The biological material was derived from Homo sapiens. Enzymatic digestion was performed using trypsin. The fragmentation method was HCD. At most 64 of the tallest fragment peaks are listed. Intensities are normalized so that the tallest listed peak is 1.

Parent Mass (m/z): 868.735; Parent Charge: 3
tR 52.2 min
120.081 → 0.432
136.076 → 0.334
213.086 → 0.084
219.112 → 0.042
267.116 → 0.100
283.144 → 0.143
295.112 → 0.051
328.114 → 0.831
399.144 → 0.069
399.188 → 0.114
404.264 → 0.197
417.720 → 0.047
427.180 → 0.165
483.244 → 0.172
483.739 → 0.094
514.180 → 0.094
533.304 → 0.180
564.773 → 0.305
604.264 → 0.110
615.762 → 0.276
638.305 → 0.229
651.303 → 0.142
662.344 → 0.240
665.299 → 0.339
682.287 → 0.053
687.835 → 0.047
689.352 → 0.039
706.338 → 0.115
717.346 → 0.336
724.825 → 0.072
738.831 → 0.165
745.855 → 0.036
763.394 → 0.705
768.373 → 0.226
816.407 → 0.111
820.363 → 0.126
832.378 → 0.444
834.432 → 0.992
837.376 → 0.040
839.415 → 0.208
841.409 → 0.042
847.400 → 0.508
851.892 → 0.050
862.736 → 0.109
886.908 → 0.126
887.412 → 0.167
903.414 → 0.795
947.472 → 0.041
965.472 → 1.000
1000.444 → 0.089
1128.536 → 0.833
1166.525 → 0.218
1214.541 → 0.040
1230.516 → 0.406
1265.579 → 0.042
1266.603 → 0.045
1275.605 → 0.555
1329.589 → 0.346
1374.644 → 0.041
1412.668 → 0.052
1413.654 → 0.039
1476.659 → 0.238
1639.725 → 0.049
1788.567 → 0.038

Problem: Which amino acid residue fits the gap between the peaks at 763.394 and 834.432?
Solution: With a residue mass of 71.037, alanine (A) matches the gap of 71.038.

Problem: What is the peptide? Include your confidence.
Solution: RM(ox)NWIDAPDDVFYMATEETRK
P(correct): 0.99

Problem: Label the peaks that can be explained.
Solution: 965.472: y8; 834.432: y7; 1128.536: y9; 328.114: PDD internal; 903.414: b7; 763.394: y6; 1275.605: y10; 847.400: p-CH4SO+++; 832.378: b6; 120.081: imm F; 1230.516: b10; 1329.589: b11; 665.299: b11++; 717.346: b5; 136.076: imm Y; 564.773: y9++; 615.762: b10++; 662.344: y5; 1476.659: b12; 638.305: y10++; 1166.525: b10-CH4SO; 839.415: b7-CH4SO; 404.264: y3; 533.304: y4; 483.244: y8++; 887.412: y15++ iso1; 427.180: PDDV internal; 738.831: b12++; 820.363: b13++; 886.908: y15++; 604.264: b4; 862.736: p-H2O+++; 267.116: YM-CO internal; 213.086: PD internal; 1412.668: b12-CH4SO; 295.112: YM internal; 1639.725: b13; 417.720: y7++; 687.835: y11++; 689.352: a5

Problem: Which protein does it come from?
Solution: Metastasis-associated protein MTA1 (MTA1, Q13330), residues 647 to 667.

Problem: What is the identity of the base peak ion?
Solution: That peak, m/z 965.472, is y8: the last 8 residues (MATEETRK), charge 1+.